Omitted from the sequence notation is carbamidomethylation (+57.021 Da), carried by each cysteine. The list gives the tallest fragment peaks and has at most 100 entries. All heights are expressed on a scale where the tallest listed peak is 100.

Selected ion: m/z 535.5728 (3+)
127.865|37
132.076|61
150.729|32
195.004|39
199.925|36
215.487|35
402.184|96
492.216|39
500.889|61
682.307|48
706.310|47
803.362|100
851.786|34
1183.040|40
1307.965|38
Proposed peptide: NQDHVAHPSNQSDR - 60%; or another sequence or form - 40%
Neutral mass: 1603.697 Da
Fragment annotation: 803.362 (y7), 402.184 (y7²⁺), 706.310 (y6)

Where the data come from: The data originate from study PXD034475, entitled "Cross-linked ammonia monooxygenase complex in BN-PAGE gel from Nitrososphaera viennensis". Sample organism: Nitrososphaera viennensis EN76. Sample conditions: strain: EN76; material: membrane protein complex (ammonia monooxygenase band); treatment: DSSO cross-linking; medium: freshwater medium with ammonium chloride and pyruvate, continuous culture; extract: DDM membrane extract, BN-PAGE band 7. The sample was digested using trypsin. Spectra were acquired by HCD fragmentation; the instrument was Q Exactive HF.